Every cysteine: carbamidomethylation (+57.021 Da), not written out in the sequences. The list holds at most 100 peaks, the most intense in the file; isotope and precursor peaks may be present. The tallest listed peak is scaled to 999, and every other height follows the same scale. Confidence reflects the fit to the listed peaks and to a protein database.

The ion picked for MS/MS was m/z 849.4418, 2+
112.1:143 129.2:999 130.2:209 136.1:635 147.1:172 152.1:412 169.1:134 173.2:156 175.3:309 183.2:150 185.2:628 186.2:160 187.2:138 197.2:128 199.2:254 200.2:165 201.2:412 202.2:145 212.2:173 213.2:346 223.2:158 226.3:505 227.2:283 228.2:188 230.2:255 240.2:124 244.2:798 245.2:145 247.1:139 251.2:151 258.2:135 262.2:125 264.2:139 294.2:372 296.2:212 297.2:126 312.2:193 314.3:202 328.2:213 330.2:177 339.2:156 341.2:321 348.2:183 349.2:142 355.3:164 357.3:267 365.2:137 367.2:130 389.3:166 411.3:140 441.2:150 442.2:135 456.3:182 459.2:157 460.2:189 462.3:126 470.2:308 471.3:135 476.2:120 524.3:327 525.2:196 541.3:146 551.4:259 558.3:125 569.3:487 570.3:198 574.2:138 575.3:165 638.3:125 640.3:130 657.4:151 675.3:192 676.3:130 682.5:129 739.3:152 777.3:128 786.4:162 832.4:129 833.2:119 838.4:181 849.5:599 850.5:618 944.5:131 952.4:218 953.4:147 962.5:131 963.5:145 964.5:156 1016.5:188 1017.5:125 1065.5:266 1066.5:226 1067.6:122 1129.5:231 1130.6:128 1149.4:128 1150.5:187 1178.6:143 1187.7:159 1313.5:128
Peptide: VLDKILNYTNTEM[+15.9949]K
Confidence: 0.99
Modified residues: oxidation on M13; Bond coverage: 10 of 13; Residues the ladder does not order: V1-L2, N7-Y8, T11-E12
Peak annotations: 147.1: y1+, 294.2: y2+, 524.3: y4+, 638.3: y5+, 739.3: y6+, 1016.5: y8+, 1129.5: y9+, 213.2: b2+, 328.2: b3+, 456.3: b4+, 569.3: b5+, 682.5: b6+, 129.2: y1-H2O+, 551.4: b5-H2O+, 185.2: a2+, 136.1: Imm-Y, 570.3: b5+ iso1, 1017.5: y8+ iso1, 1130.6: y9+ iso1

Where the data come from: Organism: Escherichia coli. Sample conditions: material: cell pellet; medium: Mueller-Hinton II broth; time: overnight culture. Peptides were produced with trypsin as the protease. How were the spectra acquired? On Orbitrap Fusion Lumos, using HCD. Low-resolution MS/MS; allow 0.5 m/z on fragment masses.